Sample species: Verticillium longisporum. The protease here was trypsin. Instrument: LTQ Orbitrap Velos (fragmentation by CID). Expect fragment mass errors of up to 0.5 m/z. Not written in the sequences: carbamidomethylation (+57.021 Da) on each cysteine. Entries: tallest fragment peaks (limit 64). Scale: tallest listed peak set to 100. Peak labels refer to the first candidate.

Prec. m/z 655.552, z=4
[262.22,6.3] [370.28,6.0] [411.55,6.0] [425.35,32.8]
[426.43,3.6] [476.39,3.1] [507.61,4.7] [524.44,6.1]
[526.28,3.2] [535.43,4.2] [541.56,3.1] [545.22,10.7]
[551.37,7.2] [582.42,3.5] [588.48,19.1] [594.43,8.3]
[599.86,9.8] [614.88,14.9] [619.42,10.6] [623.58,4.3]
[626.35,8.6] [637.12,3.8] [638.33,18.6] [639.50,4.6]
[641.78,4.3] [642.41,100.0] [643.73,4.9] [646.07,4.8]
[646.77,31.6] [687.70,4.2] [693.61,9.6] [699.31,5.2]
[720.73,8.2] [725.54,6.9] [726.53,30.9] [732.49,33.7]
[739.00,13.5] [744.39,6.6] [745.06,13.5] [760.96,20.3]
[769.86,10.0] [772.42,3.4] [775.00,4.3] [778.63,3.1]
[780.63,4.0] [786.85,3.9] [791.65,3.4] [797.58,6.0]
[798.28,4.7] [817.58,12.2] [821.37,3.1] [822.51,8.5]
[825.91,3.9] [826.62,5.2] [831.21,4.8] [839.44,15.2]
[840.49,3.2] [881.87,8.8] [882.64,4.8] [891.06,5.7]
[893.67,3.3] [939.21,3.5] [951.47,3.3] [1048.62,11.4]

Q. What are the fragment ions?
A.
262.22	y2 +SR
425.35	y3 +Y
524.44	y4 +V
638.33	y5 +N
725.54	y6 +S
839.44	y7 +N
745.06	y19(3+)
769.86	b15(2+)
826.62	b16(2+) +L
891.06	b17(2+) +E
1048.62	b20(2+) +NSN
821.37	y7-H2O
822.51	y7-NH3
951.47	y8-NH3
693.61	y12-H2O(2+)
370.28	b5-H2O
599.86	b12-H2O(2+)
760.96	b15-H2O(2+)
817.58	b16-H2O(2+)
881.87	b17-H2O(2+)
642.41	a8
426.43	y3 iso1
639.50	y5 iso1
840.49	y7 iso1

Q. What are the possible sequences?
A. GATGTPQGDCRDPPQLENSNVYSR (prob. 0.99)

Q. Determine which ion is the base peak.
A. The peak at m/z 642.41 comes from a8, that is, the first 8 residues (GATGTPQG), charge 1+, minus CO.

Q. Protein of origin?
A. NLP effector protein 10 like (HYQ45_007138, A0A8I3AS55), residues 73 to 96; it is shared, with other genes numbering 5.